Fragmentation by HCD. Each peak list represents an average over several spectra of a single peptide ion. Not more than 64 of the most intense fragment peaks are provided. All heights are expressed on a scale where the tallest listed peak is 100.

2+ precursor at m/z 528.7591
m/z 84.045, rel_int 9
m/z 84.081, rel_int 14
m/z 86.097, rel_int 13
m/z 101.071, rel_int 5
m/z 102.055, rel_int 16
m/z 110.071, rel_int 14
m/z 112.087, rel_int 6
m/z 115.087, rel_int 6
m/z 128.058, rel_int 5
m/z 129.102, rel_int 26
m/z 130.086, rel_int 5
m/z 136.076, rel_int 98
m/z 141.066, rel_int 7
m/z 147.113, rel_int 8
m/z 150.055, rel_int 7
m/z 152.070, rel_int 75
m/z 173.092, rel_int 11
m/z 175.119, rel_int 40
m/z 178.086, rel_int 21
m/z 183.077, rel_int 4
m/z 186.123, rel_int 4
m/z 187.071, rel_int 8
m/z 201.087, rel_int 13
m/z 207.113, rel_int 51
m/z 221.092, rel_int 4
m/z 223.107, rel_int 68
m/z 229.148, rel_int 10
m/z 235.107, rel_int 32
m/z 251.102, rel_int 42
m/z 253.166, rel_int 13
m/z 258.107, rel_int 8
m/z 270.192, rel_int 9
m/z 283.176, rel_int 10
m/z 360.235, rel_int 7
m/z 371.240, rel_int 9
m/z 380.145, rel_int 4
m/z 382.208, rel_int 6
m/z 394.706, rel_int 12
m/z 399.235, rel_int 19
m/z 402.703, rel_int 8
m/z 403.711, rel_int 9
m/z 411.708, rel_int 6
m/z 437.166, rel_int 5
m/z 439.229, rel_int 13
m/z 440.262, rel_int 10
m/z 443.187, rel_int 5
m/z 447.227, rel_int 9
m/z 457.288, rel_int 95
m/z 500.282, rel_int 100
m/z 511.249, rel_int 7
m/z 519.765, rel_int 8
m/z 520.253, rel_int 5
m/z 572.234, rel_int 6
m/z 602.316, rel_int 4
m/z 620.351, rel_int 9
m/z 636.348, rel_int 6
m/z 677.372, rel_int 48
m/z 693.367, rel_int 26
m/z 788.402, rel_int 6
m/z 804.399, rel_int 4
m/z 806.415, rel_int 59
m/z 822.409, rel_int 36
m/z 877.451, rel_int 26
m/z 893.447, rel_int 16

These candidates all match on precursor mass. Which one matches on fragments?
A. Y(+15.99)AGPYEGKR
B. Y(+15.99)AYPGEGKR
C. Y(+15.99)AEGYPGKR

Answer: C, Y(+15.99)AEGYPGKR. Number of matched b and y ions: 7 for A, 7 for B and 13 for C.

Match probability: 0.99
Peak identities: 84.045 E-H2O immonium; 84.081 K-NH3 immonium; 102.055 E immonium; 112.087 R-NH3 immonium; 136.076 Y immonium; 152.070 a1+; 173.092 internal AE-CO; 175.119 y1+; 183.077 internal AE-H2O; 186.123 internal GK; 187.071 internal EG; 201.087 internal AE; 221.092 internal GY; 223.107 a2+; 229.148 y4++; 251.102 b2+; 258.107 internal AEG; 283.176 internal PGK; 360.235 y3+; 380.145 b3+; 394.706 y7-H2O++; 403.711 y7++; 437.166 b4+; 439.229 y8++; 440.262 y4-NH3+; 457.288 y4+; 620.351 y5+; 677.372 y6+; 788.402 y7-H2O+; 806.415 y7+; 877.451 y8+